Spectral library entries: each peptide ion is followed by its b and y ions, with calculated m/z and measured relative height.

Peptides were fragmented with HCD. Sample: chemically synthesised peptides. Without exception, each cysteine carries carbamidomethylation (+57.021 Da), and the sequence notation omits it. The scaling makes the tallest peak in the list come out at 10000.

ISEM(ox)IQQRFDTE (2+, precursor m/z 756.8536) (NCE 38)
148.060  6602 <y1>
201.123  5098 <b2>
249.108  4399 <y2>
330.166  2300 <b3>
477.201  3501 <b4>
667.305  4500 <y5>
795.363  6802 <y6>
923.422  10000 <y7>
1036.506  8701 <y8>
1183.541  1100 <y9>

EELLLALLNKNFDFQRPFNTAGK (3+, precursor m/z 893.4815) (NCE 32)
147.113  1600 <y1>
204.134  1600 <y2>
259.092  5801 <b2>
372.177  4900 <b3>
485.261  2200 <b4>
598.345  1100 <b5>
669.382  1600 <b6>
734.383  1801 <y7>
771.378  1600 <y13++>
835.426  1100 <y14++>
892.447  3799 <y15++>
948.989  5801 <y16++>
1005.531  4199 <y17++>
1041.050  10000 <y18++>
1097.592  6499 <y19++>
1154.134  2100 <y20++>
1280.638  1500 <y11>
1541.750  1700 <y13>

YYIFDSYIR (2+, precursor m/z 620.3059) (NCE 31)
175.119  900 <y1>
288.203  300 <y2>
327.134  7202 <b2>
440.218  600 <b3>
451.266  300 <y3>
457.243  100 <y7++>
538.298  3000 <y4>
653.325  3301 <y5>
800.394  9399 <y6>
913.478  10000 <y7>
1076.541  1400 <y8>

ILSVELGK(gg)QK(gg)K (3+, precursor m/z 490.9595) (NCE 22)
227.175  1400 <b2>
408.738  100 <y5++>
465.280  300 <y6++>
529.801  500 <y7++>
579.336  500 <y8++>
622.852  10000 <y9++>
679.394  2800 <y10++>
816.469  300 <y5>
929.553  100 <y6>

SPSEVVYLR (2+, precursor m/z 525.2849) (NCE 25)
175.119  800 <y1>
185.092  5298 <b2>
272.124  1200 <b3>
288.203  900 <y2>
325.205  300 <y5++>
401.167  3201 <b4>
433.243  800 <y7++>
451.266  4399 <y3>
481.769  10000 <y8++>
500.235  2800 <b5>
550.335  8901 <y4>
599.304  1100 <b6>
649.403  7700 <y5>
762.367  300 <b7>
778.446  3401 <y6>
865.478  9399 <y7>
875.451  300 <b8>
962.531  200 <y8>

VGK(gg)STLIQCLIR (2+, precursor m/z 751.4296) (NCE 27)
175.119  1300 <y1>
399.235  5400 <b3>
486.267  1700 <b4>
561.318  1200 <y4>
587.315  1300 <b5>
673.385  2700 <y10++>
689.376  3899 <y5>
701.895  2300 <y11++>
802.460  3899 <y6>
813.483  2000 <b7>
915.544  2300 <y7>
1016.592  4199 <y8>
1103.624  10000 <y9>

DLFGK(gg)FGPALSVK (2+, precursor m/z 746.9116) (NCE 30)
147.113  1700 <y1>
229.118  3899 <b2>
246.181  1100 <y2>
333.213  3101 <y3>
376.187  1400 <b3>
433.208  500 <b4>
446.297  1100 <y4>
517.334  200 <y5>
530.811  1700 <y9++>
559.322  2200 <y10++>
614.387  2500 <y6>
632.856  5898 <y11++>
671.409  7900 <y7>
675.346  1600 <b5>
689.398  500 <y12++>
818.477  10000 <y8>
822.414  900 <b6>
879.436  300 <b7>
1047.526  200 <b9>
1060.615  1400 <y9>
1117.636  5000 <y10>
1160.610  400 <b10>
1247.642  200 <b11>
1264.705  1200 <y11>
1346.710  100 <b12>

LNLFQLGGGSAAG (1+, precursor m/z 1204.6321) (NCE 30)
228.134  9600 <b2>
341.218  10000 <b3>
419.188  300 <y6>
476.210  1400 <y7>
488.287  3101 <b4>
589.294  3601 <y8>
616.345  6401 <b5>
717.353  1300 <y9>
729.429  3899 <b6>
786.451  1400 <b7>
843.472  1000 <b8>
864.421  300 <y10>
900.494  600 <b9>
987.526  600 <b10>
1058.563  300 <b11>
1129.600  400 <b12>

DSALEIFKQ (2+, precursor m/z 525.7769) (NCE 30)
147.076  10000 <y1>
203.066  6226 <b2>
274.103  8301 <b3>
275.171  6982 <y2>
387.187  3396 <b4>
422.240  5659 <y3>
516.230  4341 <b5>
535.324  5093 <y4>
629.314  3584 <b6>
664.366  9434 <y5>
777.451  5850 <y6>
848.488  3584 <y7>

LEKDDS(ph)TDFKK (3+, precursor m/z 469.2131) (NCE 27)
147.113  7402 <y1>
211.642  5601 <y3++>
243.134  9502 <b2>
269.155  900 <y4++>
275.208  2500 <y2>
301.145  900 <b5++>
319.679  2700 <y5++>
422.276  8301 <y3>
486.256  2100 <b4>
518.205  1000 <y8++>
537.303  7998 <y4>
582.253  10000 <y9++>
601.283  1801 <b5>
630.263  900 <b10++>
805.349  700 <y6>
984.356  500 <b8>
1035.403  1300 <y8>

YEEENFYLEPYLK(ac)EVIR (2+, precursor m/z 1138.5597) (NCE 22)
175.119  600 <y1>
288.203  200 <y2>
293.113  500 <b2>
387.271  400 <y3>
422.156  500 <b3>
516.314  700 <y4>
551.198  700 <b4>
665.241  700 <b5>
686.420  700 <y5>
799.504  400 <y6>
812.310  1500 <b6>
962.567  200 <y7>
975.373  1200 <b7>
992.507  400 <y15++>
1059.620  10000 <y8>
1088.457  1500 <b8>
1188.662  5098 <y9>
1217.500  2300 <b9>
1301.746  3501 <y10>
1464.810  3101 <y11>
1611.878  700 <y12>